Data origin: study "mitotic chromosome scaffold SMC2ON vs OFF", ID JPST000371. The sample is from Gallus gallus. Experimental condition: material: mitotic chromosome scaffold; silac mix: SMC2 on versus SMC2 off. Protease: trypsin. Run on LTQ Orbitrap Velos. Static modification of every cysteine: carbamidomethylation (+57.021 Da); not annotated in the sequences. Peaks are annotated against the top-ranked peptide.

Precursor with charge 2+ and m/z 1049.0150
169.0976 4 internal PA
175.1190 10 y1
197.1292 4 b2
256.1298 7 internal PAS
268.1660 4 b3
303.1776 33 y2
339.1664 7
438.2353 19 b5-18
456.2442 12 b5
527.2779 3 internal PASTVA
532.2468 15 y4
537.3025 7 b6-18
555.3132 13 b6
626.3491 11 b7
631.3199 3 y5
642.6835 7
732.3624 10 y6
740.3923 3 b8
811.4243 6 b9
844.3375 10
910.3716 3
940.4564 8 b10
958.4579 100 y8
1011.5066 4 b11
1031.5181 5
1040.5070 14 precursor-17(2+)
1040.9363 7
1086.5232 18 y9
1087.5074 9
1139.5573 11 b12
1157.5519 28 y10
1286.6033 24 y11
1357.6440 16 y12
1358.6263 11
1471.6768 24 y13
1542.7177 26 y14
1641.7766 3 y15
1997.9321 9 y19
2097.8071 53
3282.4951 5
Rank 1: VPASTVANAEAQPETVNDQR (confidence 0.99)
Mods: none
Molecular formula: C86H141N27O34
Theoretical neutral mass: 2096.0134 Da
Matched intensity: 79%
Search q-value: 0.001
Protein: Zinc finger and BTB domain-containing protein 38 (ZBTB38, A0A8V0ZSI2)
Position in protein: 287-306
Protein's organism: Gallus gallus
Observed mass: 2096.015 Da